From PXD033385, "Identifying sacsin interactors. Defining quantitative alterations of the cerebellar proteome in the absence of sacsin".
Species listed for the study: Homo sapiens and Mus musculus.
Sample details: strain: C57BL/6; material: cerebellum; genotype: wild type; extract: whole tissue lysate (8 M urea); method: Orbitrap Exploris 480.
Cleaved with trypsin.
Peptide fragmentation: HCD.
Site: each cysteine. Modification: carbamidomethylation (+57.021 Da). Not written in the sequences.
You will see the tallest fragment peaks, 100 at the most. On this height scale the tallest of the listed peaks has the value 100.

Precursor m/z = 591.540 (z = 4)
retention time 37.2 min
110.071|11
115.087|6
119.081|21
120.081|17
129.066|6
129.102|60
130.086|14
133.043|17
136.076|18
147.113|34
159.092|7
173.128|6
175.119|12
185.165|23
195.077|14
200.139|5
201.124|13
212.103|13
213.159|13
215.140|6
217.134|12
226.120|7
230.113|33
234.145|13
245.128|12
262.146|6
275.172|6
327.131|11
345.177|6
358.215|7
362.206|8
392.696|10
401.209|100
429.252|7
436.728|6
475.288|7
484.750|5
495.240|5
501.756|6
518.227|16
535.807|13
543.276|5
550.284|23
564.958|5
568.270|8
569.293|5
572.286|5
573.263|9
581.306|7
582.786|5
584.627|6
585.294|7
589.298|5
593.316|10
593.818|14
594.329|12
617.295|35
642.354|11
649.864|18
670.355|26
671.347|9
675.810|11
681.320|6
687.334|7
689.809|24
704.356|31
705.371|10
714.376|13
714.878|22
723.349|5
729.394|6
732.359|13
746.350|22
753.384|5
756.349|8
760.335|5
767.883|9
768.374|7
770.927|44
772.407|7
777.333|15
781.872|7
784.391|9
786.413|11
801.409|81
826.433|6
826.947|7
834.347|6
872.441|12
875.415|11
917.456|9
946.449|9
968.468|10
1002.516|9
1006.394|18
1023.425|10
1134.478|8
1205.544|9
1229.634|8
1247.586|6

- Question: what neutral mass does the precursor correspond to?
  (m/z − 1.00728) × 4 = 2362.131 Da.

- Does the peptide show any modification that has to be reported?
  None to report.

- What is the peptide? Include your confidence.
  KMEEVCGGDKPFLAPNDLQSK, firm

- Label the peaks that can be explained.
  120.08  immonium F
129.10  y1-H2O
130.09  y1-NH3
133.04  immonium C(cam)
147.11  y1
234.15  y2
327.13  internal PND
345.18  y3-NH3
358.22  internal PFL
362.21  y3
392.70  y7-NH3++
401.21  y7++
429.25  internal PFLA
436.73  y8++
475.29  y4
484.75  y9-NH3++
518.23  b4
568.27  internal PNDLQ
589.30  a5
617.30  b5
687.33  y6-NH3
689.81  b12++
704.36  y6
746.35  b13++
777.33  b6
781.87  b14++
784.39  y7-NH3
801.41  y7
834.35  b7
872.44  y8
1006.39  b9